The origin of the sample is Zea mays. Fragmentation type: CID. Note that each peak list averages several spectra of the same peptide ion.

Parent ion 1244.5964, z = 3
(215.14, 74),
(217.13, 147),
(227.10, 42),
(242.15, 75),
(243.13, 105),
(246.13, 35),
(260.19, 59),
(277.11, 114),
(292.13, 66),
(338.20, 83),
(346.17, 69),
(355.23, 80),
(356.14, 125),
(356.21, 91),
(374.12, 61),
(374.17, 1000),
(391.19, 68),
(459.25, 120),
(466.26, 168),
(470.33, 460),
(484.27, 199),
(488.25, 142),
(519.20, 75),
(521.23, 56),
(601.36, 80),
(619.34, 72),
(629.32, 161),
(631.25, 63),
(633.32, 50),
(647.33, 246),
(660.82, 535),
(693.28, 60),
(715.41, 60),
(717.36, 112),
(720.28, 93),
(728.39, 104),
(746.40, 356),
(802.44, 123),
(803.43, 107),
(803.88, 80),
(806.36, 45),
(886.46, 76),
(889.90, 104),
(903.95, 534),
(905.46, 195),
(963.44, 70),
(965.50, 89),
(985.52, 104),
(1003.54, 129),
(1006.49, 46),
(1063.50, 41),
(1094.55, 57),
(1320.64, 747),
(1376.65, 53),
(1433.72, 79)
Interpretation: ELLQYVGTVEEDMVDGFPFEIPEEYSNMPLLK
Estimated probability: 0.99
Modified residues: none | Chemical formula: C170H255N35O55S2 | Theoretical neutral mass: 3730.7674 Da | Explained intensity: 84% | Order not shown by the fragments: E1-L2, G7-V9, E10-D12, M13-V14, D15-F17, P18-E20, P22-E23, P29-L30, L31-K32
Fragment annotation: y_2 = 260.19; y_4 = 470.33; y_5 = 601.36; y_6 = 715.41; y_7 = 802.44; y_8 = 965.50; y_9 = 1094.55; y_11 = 1320.64; y_11(2+) = 660.82; y_12 = 1433.72; y_12(2+) = 717.36; y_15(2+) = 903.95; y_18(2+) = 1063.50; b_2 = 243.13; b_3 = 356.21; b_4 = 484.27; b_5 = 647.33; b_6 = 746.40; b_9 = 1003.54; b_12 = 1376.65; b_3-H2O = 338.20; b_4-H2O = 466.26; b_5-H2O = 629.32; b_6-H2O = 728.39; b_8-H2O = 886.46; b_9-H2O = 985.52; a_2 = 215.14; a_5 = 619.34; internal PE = 227.10; internal LQ = 242.15; internal FE = 277.11; internal QY = 292.13; internal LLQ = 355.23; internal PEE = 356.14; internal EED = 374.12; internal PFE = 374.17; internal QYV = 391.19; internal PEEY = 519.20; internal FPFE = 521.23; internal PEEYSN = 720.28